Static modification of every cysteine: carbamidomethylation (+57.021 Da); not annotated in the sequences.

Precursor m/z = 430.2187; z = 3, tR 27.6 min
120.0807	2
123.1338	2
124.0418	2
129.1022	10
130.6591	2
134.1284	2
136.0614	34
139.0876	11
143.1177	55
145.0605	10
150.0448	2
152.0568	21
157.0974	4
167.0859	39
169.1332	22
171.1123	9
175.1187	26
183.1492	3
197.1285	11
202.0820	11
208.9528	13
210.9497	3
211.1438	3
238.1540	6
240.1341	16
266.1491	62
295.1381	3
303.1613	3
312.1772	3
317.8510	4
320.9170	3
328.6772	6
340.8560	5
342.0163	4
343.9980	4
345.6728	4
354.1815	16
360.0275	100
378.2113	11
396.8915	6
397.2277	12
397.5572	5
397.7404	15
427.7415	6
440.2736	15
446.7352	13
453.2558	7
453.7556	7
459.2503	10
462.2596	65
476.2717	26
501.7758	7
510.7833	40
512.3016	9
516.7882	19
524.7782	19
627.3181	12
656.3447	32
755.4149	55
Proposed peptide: GIS[Phospho]PVVSEHRK (prob. 99%)
Molecular formula: C52H90N17O19P | Monoisotopic mass: 1287.6337 Da | Mass error: +0.5 ppm | Share of listed intensity explained: 31% | Backbone bonds with an ion: 6 of 10 | Taxon: Homo sapiens | Precursor neutral mass: 1287.634 Da
Ions assigned:
129.10: y1-H2O
143.12: a2
171.11: b2
240.13: b3-H3PO4
317.85: y8 3+
328.68: y5 2+
378.21: y6 2+
397.56: p-H3PO4 3+
427.74: y7 2+
440.27: y3
476.27: y8 2+
510.78: y9-H3PO4 2+
656.34: y5
755.41: y6

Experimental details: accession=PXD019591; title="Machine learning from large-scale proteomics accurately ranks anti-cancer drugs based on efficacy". The biological source of the sample is Homo sapiens. Conditions of this sample: material: cancer cell line. Proteins were digested with trypsin. Analysis was carried out on Q Exactive Plus.